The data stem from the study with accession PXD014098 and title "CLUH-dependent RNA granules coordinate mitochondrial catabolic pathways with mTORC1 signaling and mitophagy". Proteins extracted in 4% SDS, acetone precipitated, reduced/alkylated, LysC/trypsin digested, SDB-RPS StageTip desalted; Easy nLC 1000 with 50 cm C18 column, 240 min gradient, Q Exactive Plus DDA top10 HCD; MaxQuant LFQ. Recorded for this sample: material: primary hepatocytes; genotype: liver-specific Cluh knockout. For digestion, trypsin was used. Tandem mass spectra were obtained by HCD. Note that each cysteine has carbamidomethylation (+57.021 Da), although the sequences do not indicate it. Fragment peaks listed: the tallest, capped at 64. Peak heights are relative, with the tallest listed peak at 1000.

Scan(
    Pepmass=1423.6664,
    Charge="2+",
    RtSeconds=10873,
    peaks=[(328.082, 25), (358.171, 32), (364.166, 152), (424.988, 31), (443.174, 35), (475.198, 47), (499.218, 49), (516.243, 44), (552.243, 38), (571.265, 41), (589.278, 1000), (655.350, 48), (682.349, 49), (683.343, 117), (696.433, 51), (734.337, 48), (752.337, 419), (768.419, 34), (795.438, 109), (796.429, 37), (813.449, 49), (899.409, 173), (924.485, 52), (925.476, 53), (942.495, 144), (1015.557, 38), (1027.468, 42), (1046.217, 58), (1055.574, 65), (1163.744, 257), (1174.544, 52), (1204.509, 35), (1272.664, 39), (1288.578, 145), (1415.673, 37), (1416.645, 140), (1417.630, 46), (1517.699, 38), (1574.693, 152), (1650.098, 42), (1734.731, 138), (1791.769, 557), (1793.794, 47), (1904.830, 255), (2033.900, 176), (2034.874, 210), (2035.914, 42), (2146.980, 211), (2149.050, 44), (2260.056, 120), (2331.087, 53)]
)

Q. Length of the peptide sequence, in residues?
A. The peptide has 27 residues.

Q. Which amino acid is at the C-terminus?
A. Lysine [K].

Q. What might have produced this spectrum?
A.
1) GTSGNVALLELGCGTGANFQFYPQGCK, 0.99

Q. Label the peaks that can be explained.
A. 364.166 = y3, 589.278 = y5, 752.337 = y6, 899.409 = y7, 1027.468 = y8, 1174.544 = y9, 1288.578 = y10, 1416.645 = y12, 1517.699 = y13, 1574.693 = y14, 1734.731 = y15, 1791.769 = y16, 1904.830 = y17, 2033.900 = y18, 2146.980 = y19, 2260.056 = y20, 2331.087 = y21, 516.243 = b6, 813.449 = b9, 942.495 = b10, 1055.574 = b11, 475.198 = y4-NH3, 499.218 = b6-NH3, 682.349 = b8-H2O, 683.343 = b8-NH3, 795.438 = b9-H2O, 796.429 = b9-NH3, 924.485 = b10-H2O, 925.476 = b10-NH3, 358.171 = int. SGNV, 443.174 = int. PQGC

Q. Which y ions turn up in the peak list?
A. y3, y5, y6, y7, y8, y9, y10, y12, y13, y14, y15, y16, y17, y18, y19, y20 and y21.